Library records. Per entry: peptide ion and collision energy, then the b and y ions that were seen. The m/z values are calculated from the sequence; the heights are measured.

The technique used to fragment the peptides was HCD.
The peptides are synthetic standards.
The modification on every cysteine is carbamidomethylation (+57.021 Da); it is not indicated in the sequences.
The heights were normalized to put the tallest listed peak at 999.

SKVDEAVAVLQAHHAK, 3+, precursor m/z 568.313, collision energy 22
147.113/150 y1+,
216.134/277 b2+,
218.150/36 y2+,
315.203/75 b3+,
346.185/38 y6++,
355.209/72 y3+,
400.711/45 b8++,
402.727/39 y7++,
430.230/41 b4+,
450.245/35 b9++,
452.262/38 y8++,
487.780/47 y9++,
492.268/65 y4+,
506.787/29 b10++,
563.305/283 y5+,
570.817/23 b11++,
572.833/41 y11++,
637.354/68 y12++,
674.865/53 b13++,
691.363/115 y6+,
694.868/358 y13++,
729.378/56 b7+,
743.394/48 b14++,
744.402/999 y14++,
778.913/55 b15++,
800.415/72 b8+,
804.448/78 y7+,
808.449/169 y15++,
899.483/106 b9+,
974.553/37 y9+

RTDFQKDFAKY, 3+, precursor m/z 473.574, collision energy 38
182.081/303 y1+,
258.156/33 b2+,
310.176/157 y2+,
373.183/999 b3+,
381.213/43 y3+,
386.205/11 y6++,
388.706/16 b6++,
446.220/199 b7++,
519.754/58 b8++,
520.251/415 b4+,
523.769/14 y8++,
528.282/40 y4+,
555.272/23 b9++,
619.320/21 b10++,
643.309/59 y5+,
648.310/351 b5+,
771.404/50 y6+,
776.405/75 b6+,
891.432/149 b7+,
1038.500/18 b8+,
1109.537/31 b9+

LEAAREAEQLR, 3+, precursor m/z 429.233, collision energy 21
175.119/4 y1+,
243.134/129 b2+,
288.203/2 y2+,
314.171/5 b3+,
335.680/2 b6++,
371.198/2 b7++,
416.262/11 y3+,
451.246/9 y7++,
486.765/55 y8++,
522.283/999 y9++,
545.304/12 y4+,
586.805/512 y10++,
616.341/2 y5+,
745.384/2 y6+

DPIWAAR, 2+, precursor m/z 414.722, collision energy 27
175.119/54 y1+,
213.087/206 b2+,
246.156/51 y2+,
252.140/4 y4++,
308.682/18 y5++,
317.193/265 y3+,
326.171/102 b3+,
357.208/121 y6++,
503.272/999 y4+,
512.250/14 b4+,
583.287/5 b5+,
616.357/322 y5+,
654.325/1 b6+,
713.409/10 y6+

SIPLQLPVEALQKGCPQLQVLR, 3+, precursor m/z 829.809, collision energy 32
175.119/83 y1+,
201.123/86 b2+,
288.203/37 y2+,
298.176/43 b3+,
387.271/32 y3+,
411.260/9 b4+,
427.266/38 y7++,
507.282/6 y8++,
515.330/49 y4+,
539.319/12 b5+,
599.840/55 y10++,
628.414/33 y5+,
652.403/10 b6+,
663.869/19 y11++,
720.411/38 y12++,
749.456/7 b7+,
755.930/70 y13++,
820.451/82 y14++,
853.525/237 y7+,
869.985/38 y15++,
918.512/999 y16++,
975.054/248 y17++,
1013.556/61 y8+,
1039.083/150 y18++,
1070.578/304 y9+,
1095.625/53 y19++,
1144.151/103 y20++,
1198.672/132 y10+,
1200.693/19 y21++,
1326.731/108 y11+,
1439.815/30 y12+,
1510.852/28 y13+,
1639.895/14 y14+,
1836.016/36 y16+

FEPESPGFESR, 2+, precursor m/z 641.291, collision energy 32
175.119/41 y1+,
262.151/182 y2+,
277.118/247 b2+,
346.672/160 y6++,
374.171/11 b3+,
390.188/127 y7++,
391.194/41 y3+,
503.235/848 y9++,
538.262/46 y4+,
567.757/3 y10++,
590.246/10 b5+,
595.283/144 y5+,
687.298/2 b6+,
692.336/957 y6+,
744.320/23 b7+,
779.368/999 y7+,
891.388/19 b8+,
908.411/304 y8+,
1005.464/872 y9+,
1134.506/7 y10+

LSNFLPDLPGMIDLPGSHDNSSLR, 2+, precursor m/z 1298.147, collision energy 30
175.119/89 y1+,
201.123/26 b2+,
288.203/39 y2+,
315.166/306 b3+,
462.235/737 b4+,
575.319/327 b5+,
576.310/370 y5+,
691.337/117 y6+,
771.372/40 y14++,
787.398/152 b7+,
828.396/117 y7+,
848.410/325 y16++,
900.483/140 b8+,
904.952/202 y17++,
915.428/68 y8+,
972.449/100 y9+,
1010.991/450 y19++,
1067.517/79 b20++,
1067.533/79 y20++,
1069.502/999 y10+,
1182.586/688 y11+,
1297.613/268 y12+,
1410.697/170 y13+,
1526.792/41 b14+,
1541.738/31 y14+,
1598.759/105 y15+,
1695.812/865 y16+,
1808.896/120 y17+,
1923.923/40 y18+